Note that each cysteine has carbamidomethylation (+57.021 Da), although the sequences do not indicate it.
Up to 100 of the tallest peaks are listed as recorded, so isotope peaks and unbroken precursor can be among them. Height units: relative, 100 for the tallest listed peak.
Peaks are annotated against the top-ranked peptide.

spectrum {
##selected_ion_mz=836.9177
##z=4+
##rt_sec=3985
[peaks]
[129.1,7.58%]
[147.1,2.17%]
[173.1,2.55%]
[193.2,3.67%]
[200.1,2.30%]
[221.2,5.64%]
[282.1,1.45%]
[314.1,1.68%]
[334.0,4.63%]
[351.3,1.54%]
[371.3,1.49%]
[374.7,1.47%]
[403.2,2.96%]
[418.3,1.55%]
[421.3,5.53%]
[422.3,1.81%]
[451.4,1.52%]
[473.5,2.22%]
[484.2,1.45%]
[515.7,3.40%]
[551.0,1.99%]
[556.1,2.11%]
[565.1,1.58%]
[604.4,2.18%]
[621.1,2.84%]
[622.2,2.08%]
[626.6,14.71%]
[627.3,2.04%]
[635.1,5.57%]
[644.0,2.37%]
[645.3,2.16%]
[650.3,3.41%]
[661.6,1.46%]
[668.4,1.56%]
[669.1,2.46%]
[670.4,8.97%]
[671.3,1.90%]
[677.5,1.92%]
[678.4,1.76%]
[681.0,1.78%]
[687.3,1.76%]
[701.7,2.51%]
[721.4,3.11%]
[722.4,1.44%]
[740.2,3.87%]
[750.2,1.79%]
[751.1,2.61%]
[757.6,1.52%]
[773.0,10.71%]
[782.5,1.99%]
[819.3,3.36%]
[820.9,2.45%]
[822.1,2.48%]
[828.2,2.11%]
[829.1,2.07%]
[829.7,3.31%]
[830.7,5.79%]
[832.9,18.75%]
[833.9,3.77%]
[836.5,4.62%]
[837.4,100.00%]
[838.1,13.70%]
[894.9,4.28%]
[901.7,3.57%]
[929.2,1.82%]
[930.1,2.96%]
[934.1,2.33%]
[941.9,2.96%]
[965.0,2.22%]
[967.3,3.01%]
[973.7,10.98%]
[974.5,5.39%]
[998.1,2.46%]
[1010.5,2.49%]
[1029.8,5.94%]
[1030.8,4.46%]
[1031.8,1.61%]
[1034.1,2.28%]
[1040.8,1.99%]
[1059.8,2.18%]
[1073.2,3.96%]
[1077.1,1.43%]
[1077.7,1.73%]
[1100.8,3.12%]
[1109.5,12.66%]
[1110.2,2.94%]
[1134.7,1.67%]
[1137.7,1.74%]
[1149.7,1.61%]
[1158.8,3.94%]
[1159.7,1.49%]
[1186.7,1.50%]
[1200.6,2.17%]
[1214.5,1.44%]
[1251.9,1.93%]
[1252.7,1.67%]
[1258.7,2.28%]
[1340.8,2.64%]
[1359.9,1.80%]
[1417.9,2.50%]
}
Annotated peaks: 147.1 y1+ +K, 701.7 y6+, 894.9 y16++, 930.1 y17++ +A, 973.7 y18++ +S, 1109.5 y21++ +GTI, 1158.8 y22++ +V, 773.0 y22+++, 473.5 b5+, 830.7 b8+ +EEV, 901.7 b9+ +A, 451.4 b9++, 1029.8 b10+ +Q, 515.7 b10++, 565.1 b11++ +V, 1200.6 b24++, 832.9 p-H2O++++, 1030.8 b10+ M+1
Candidates: {"KVASSEEVAQVGTISANGDKEIGEMIAHAM(ox)QK": "probable"}
Chemical formula: C139H234N40O51S2; Theoretical neutral mass: 3343.6388 Da; Mass error: +0.9 ppm; Matched intensity: 23%; Bond coverage: 11 of 31; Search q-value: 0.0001; Residues whose order the peaks leave open: K1-S5, E6-V8, G12-I14, N17-E24, M25-I26, A27-Q31

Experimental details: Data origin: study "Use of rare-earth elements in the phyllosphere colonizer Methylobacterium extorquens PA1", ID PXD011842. The sample material stems from Methylorubrum extorquens PA1. Enzymatic digestion was performed using trypsin. Instrument = Orbitrap Fusion; fragmentation = HCD. Fragment m/z values are accurate only to about 0.5.